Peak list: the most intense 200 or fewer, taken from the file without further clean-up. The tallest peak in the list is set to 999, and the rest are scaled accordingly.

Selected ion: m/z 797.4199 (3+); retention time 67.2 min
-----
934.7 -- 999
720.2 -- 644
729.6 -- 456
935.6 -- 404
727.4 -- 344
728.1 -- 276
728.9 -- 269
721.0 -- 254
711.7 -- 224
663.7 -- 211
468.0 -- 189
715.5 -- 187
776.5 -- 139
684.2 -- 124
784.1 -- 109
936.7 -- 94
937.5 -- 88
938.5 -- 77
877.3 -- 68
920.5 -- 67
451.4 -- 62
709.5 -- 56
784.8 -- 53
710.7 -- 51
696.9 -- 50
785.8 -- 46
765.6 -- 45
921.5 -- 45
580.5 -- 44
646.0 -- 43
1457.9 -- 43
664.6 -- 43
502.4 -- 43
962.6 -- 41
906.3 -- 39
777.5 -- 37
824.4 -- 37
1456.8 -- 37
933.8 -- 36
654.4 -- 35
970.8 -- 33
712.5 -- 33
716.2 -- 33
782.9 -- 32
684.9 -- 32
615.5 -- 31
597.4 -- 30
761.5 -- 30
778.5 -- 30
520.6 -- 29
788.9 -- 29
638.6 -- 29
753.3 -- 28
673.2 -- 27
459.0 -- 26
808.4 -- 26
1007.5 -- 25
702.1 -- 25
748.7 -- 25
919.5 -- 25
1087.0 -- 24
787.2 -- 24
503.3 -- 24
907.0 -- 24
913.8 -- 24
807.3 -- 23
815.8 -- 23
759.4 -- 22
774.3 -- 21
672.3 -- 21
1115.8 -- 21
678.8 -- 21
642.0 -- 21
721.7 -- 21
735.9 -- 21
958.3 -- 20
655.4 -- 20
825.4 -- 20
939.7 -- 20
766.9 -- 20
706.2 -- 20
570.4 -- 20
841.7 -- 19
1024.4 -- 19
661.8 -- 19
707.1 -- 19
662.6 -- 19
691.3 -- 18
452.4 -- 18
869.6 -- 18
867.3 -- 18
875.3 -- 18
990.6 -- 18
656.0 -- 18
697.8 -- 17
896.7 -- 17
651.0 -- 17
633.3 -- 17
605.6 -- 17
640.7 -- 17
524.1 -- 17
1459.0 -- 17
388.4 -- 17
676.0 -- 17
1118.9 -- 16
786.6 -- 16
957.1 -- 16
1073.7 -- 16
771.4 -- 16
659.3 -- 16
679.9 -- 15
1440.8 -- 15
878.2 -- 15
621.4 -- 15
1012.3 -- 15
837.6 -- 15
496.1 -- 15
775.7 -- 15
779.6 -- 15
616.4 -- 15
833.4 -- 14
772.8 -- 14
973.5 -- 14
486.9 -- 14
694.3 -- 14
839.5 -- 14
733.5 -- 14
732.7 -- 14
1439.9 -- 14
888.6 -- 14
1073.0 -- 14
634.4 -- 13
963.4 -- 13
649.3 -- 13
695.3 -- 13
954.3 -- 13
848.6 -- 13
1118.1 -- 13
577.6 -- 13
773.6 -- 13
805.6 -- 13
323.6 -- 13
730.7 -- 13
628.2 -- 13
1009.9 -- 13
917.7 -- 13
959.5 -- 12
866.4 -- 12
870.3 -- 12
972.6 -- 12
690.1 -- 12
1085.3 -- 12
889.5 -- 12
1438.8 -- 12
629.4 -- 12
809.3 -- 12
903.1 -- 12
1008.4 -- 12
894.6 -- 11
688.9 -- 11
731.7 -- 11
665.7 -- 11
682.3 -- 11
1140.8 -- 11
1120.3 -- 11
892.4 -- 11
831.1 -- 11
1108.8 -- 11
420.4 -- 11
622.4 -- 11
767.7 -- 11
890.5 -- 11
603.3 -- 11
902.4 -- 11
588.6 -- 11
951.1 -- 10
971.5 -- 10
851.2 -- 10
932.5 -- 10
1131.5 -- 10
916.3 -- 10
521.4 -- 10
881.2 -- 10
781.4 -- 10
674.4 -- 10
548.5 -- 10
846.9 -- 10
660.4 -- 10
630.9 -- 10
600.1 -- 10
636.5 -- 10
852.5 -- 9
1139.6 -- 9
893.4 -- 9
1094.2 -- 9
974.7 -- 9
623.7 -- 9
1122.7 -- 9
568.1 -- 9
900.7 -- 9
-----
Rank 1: DMGYGNWISK(tmtpro)PQEEK(tmtpro) (prob. 99%)
Mods: a TMTpro tag on K10 and a TMTpro tag on K15 | Calculated monoisotopic mass: 2389.2233 Da | Precursor mass error: +6.1 ppm | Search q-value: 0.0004 | Taxon: Homo sapiens | Neutral mass: 2389.238 Da | Order taken from the database: D1-M2, G3-Y4, G5-W7, P11-Q12
Ions assigned: y1 = 451.4, y1 13C = 452.4, y5²⁺ = 468.0, y2 = 580.5, y6²⁺ = 684.2, y3 = 709.5, y13³⁺ = 715.5, b10-H2O²⁺ = 720.2, y7²⁺ = 727.4, y8²⁺ = 784.1, b7 = 824.4, b7 13C = 825.4, y5 = 934.7, y5 13C = 935.6, y11²⁺ = 962.6, b10 = 1456.8

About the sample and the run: Sample from Homo sapiens. The sample: strain: Ramos; material: cells. The sample was digested using trypsin. Fragmentation technique: CID. Fragment tolerance: 0.5 m/z.